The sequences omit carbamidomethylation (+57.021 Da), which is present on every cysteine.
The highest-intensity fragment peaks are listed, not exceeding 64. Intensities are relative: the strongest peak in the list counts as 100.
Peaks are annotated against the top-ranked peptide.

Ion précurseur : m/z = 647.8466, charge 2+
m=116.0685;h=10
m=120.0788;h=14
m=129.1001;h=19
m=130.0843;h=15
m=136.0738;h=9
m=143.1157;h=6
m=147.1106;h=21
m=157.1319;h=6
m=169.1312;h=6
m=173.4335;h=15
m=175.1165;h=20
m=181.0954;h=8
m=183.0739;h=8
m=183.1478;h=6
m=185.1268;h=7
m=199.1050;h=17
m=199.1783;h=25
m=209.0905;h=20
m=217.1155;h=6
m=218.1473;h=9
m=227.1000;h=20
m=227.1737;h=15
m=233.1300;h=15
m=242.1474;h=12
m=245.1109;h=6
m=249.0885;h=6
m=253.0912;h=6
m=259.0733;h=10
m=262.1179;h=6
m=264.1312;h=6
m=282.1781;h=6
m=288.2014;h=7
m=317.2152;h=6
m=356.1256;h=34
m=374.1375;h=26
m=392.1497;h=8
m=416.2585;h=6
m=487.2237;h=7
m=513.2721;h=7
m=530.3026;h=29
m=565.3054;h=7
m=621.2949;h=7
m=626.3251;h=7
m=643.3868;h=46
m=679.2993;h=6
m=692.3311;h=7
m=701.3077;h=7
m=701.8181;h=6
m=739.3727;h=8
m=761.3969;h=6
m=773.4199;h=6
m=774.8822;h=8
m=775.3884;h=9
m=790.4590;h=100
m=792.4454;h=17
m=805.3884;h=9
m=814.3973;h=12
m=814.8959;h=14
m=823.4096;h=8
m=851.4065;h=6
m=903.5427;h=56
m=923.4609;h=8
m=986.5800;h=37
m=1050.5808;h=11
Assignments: a1 116.07, imm(F) 120.08, y1 175.12, a2 217.12, b2-H2O 227.10, internal QI 242.15, b2 245.11, internal TM(ox) 249.09, y2 288.20, b3-H2O 374.14, b3 392.15, y3 416.26, b4-H2O 487.22, y4-NH3 513.27, y4 530.30, y5 643.39, y6-NH3 773.42, y6 790.46, y7 903.54, y8-CH4SO 986.58, y8 1050.58
Likeliest peptide: (ac)-TTM(ox)IFINQIR (0.85)
Elemental formula: C57H95N15O17S
Precursor error: +2.7 ppm
Backbone bonds with an ion: 8 of 9
Species: Fusobacterium nucleatum
Measured neutral mass: 1293.679 Da

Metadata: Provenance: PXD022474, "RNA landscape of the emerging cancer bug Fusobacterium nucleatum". Sample from Fusobacterium nucleatum subsp. nucleatum ATCC 23726. Proteins alkylated, acetone precipitated and trypsin digested; peptides desalted and analysed by nano LC-MS/MS on an Orbitrap Fusion with PicoView ion source. Conditions of this sample: strain: ATCC 23726. Protease for the digest: trypsin. Recorded with HCD fragmentation (instrument: Orbitrap Fusion).